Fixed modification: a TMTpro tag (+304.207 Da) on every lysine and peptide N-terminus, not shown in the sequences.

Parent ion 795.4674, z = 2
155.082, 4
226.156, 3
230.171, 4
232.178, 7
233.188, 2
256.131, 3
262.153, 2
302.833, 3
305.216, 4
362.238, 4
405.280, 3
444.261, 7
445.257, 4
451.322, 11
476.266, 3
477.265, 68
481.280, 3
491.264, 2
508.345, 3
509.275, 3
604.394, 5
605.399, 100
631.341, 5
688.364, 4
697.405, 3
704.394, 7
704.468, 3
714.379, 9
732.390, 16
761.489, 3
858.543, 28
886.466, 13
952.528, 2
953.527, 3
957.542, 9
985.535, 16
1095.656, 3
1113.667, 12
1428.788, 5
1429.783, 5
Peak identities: 155.082 = internal PG | 256.131 = internal PGT | 305.216 = tag ion | 362.238 = b1 | 451.322 = y1 | 477.265 = b2 | 508.345 = y2 | 509.275 = internal PGTPGV | 605.399 = y3 | 631.341 = b4 | 704.394 = a5 | 704.468 = y4 | 714.379 = b5-H2O | 732.390 = b5 | 761.489 = y5 | 858.543 = y6 | 886.466 = b7 | 957.542 = a8 | 985.535 = b8 | 1095.656 = y9-H2O | 1113.667 = y9
Interpretation: GDPGTPGVPGK [99%]
PTMs: only the fixed ones; Elemental formula: C58[13C]14H118N14[15N]4O21; Monoisotopic mass: 1588.9070 Da; Mass error: +8.3 ppm; Protein match: Collagen alpha-1(IV) chain (Col4a1, P02463); Protein positions: 969-979; Observed mass: 1588.920 Da

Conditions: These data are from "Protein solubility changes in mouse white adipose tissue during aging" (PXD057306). Sample source (organism): Mus musculus. The digest was prepared with trypsin. Note that the data were acquired on Q Exactive HF with HCD fragmentation.